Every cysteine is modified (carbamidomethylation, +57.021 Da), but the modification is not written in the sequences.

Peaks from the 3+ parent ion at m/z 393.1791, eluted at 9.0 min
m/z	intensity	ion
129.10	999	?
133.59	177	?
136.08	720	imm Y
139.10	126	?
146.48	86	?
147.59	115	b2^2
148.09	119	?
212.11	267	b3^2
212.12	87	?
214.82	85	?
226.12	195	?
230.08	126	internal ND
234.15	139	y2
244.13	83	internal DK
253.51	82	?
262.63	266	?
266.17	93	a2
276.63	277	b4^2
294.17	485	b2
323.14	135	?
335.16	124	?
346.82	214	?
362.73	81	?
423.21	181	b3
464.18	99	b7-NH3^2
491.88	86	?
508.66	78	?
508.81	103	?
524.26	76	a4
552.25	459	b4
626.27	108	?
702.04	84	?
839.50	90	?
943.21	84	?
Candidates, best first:
#1 RHEEYNDKS, 0.98
Modifications: none
Monoisotopic mass: 1176.5160 Da
Cleavages seen: 4 of 8
Protein match: La-related protein 1-like (LOC113508673, A0A7E5X2W4)
Location: 743-751
Precursor neutral mass: 1176.515 Da
Stretches of unproven order: R1-H2, Y5-D7, K8-S9

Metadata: Taxon: Trichoplusia ni. Sample conditions: strain: High Five cells; material: purified recombinant human UBR4/KCMF1/CALM1 complex with copurified insect proteins; extract: HisTrap affinity and size-exclusion purification. The protein sample was treated with Asp-N for digestion. Precursors were fragmented using HCD; instrument: Orbitrap Exploris 480.